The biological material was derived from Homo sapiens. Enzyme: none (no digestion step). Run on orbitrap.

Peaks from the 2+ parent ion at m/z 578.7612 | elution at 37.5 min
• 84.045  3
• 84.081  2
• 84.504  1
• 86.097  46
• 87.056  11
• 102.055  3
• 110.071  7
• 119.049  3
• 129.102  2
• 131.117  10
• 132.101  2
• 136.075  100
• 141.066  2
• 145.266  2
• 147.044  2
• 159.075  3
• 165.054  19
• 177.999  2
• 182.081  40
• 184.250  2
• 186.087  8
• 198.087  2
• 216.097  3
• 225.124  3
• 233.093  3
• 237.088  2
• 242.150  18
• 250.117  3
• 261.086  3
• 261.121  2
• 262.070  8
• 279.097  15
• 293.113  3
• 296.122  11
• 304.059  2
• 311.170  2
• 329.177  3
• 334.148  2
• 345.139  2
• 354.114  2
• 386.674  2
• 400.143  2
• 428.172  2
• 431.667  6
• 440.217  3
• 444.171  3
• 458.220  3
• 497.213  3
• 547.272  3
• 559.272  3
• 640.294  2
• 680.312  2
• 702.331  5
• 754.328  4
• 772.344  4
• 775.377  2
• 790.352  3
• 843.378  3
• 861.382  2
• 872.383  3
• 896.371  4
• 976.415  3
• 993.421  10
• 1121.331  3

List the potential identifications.
- IQSETSGSANY (confidence 0.99)

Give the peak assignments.
182.081 = y1 | 296.122 = y2 | 242.150 = b2 | 329.177 = b3 | 458.220 = b4 | 559.272 = b5 | 790.352 = b8 | 861.382 = b9 | 279.097 = y2-NH3 | 225.124 = b2-NH3 | 311.170 = b3-H2O | 440.217 = b4-H2O | 772.344 = b8-H2O | 843.378 = b9-H2O | 141.066 = internal-SA-H2O | 159.075 = internal-SA | 186.087 = internal-AN | 198.087 = internal-QS-H2O | 216.097 = internal-QS | 345.139 = internal-QSE | 84.045 = immonium E-H2O | 86.097 = immonium L/I | 87.056 = immonium N | 102.055 = immonium E | 136.075 = immonium Y

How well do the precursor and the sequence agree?
Calculated m/z 578.7595 implies an error of +3.0 ppm.

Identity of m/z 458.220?
The ion b4 gives the peak at m/z 458.220; it corresponds to the first 4 residues (IQSE), charge 1+.

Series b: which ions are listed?
b2, b3, b4, b5, b8 and b9.

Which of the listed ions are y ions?
y1 and y2.